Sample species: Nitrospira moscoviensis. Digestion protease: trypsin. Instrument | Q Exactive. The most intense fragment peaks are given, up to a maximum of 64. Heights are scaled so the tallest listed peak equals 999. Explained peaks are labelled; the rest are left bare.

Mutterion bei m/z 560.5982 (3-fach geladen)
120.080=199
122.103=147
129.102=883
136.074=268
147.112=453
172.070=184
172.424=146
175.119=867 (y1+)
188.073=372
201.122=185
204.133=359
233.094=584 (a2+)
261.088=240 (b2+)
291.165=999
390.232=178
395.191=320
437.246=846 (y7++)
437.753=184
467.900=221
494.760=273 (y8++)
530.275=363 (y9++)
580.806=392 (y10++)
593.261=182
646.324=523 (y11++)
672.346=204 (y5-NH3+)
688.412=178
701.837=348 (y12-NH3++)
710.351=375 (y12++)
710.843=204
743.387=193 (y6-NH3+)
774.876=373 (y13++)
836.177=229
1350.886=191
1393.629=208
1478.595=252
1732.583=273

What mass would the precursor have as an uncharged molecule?
From (m/z − 1.00728) × 3 we get 1678.773 Da.

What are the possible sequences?
1. MEQMTADIAQETRR	0.99

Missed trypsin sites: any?
The sequence shows 1: after R13.

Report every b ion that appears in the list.
b2.